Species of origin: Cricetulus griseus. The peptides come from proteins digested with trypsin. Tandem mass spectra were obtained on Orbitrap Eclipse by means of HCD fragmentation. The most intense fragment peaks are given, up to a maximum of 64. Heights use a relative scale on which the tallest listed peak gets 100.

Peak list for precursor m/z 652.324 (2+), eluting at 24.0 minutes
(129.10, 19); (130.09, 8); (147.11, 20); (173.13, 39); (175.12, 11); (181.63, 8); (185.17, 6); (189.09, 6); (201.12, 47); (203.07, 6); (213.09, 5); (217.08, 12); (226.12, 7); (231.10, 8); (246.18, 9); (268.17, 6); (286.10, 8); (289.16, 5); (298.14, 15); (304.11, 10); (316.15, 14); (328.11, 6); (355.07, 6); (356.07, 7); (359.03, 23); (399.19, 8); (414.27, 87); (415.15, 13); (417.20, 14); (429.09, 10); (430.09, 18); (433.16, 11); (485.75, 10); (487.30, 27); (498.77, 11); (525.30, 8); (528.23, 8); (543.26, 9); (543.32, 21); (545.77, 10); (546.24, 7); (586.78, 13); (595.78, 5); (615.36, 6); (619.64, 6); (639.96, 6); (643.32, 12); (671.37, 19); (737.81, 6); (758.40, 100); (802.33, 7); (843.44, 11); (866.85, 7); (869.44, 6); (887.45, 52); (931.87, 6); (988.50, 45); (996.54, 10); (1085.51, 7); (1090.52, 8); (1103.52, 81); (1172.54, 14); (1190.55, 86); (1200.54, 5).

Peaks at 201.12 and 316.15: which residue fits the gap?
The residue matching the gap of 115.03 is aspartate (D), residue mass 115.03.

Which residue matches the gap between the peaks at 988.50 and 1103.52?
The gap comes to 115.02. The residue that fits is aspartate (D), residue mass 115.03.

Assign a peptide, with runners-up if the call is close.
ISDTESQEPAVK
Estimated confidence: 0.99
Other possibilities: -

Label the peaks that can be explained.
129.10: y1-H2O; 130.09: y1-NH3; 147.11: y1; 173.13: a2; 189.09: internal DT-CO; 201.12: b2; 203.07: internal SD; 213.09: internal TE-H2O; 217.08: internal DT; 231.10: internal TE; 246.18: y2; 268.17: internal PAV; 286.10: internal SDT-H2O; 298.14: b3-H2O; 304.11: internal SDT; 316.15: b3; 399.19: b4-H2O; 414.27: y4; 417.20: b4; 433.16: internal SDTE; 485.75: y9-H2O²⁺; 525.30: y5-H2O; 528.23: b5-H2O; 543.26: y10-H2O²⁺; 543.32: y5; 546.24: b5; 586.78: y11-H2O²⁺; 595.78: y11²⁺; 643.32: parent-H2O²⁺; 671.37: y6; 758.40: y7; 869.44: y8-H2O; 887.45: y8; 988.50: y9; 1085.51: y10-H2O; 1103.52: y10; 1172.54: y11-H2O; 1190.55: y11

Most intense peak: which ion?
The identity of the m/z 758.40 peak is y7: the last 7 residues (SQEPAVK), charge 1+.